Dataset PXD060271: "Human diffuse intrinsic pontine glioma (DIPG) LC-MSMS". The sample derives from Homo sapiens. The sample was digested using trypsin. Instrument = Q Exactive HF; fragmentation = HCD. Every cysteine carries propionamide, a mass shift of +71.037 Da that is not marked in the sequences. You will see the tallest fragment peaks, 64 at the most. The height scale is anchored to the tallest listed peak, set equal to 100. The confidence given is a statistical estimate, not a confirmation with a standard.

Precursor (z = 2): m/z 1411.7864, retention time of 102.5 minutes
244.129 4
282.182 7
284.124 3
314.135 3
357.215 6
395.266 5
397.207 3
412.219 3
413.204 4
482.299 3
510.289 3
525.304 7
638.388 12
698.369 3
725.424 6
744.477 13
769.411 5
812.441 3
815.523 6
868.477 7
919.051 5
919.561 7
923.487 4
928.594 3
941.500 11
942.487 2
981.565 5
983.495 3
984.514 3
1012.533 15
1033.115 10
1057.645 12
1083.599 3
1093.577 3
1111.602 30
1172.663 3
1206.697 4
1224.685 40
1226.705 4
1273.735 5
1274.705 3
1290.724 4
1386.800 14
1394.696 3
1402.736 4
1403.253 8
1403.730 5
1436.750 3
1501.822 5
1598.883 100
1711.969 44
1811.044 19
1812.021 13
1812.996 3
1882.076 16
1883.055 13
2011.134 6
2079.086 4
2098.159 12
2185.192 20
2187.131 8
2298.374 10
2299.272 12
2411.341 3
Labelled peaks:
744.477  y6
815.523  y7 +A
928.594  y8 +L
1057.645  y9 +E
1172.663  y10 +D
1273.735  y11 +T
1386.800  y12 +L
1501.822  y13 +D
1598.883  y14 +P
1711.969  y15 +L
1811.044  y16 +V
1882.076  y17 +A
2011.134  y18 +E
2098.159  y19 +S
2185.192  y20 +S
2411.341  y22 +LL
244.129  b2 +KD
412.219  b4 +PA
525.304  b5 +L
638.388  b6 +L
725.424  b7 +S
812.441  b8 +S
941.500  b9 +E
1012.533  b10 +A
1111.602  b11 +V
1224.685  b12 +L
1436.750  b14 +PD
2079.086  b20
923.487  b9-H2O
1093.577  b11-H2O
1206.697  b12-H2O
1403.253  p-NH3++
282.182  PAL internal
284.124  DPA internal
395.266  PALL internal
397.207  DPAL internal
482.299  PALLS internal
Possible peptides:
* KDPALLSSEAVLPDLTDELAPVFLLR | 0.99
Modified residues: none; Chemical formula: C129H212N30O40; Precursor error: +3.7 ppm; Explained intensity: 75%; Cleavages seen: 18 of 25; Protein match: DnaJ homolog subfamily C member 16 (DNAJC16, Q9Y2G8); Species: Homo sapiens; Measured neutral mass: 2821.558 Da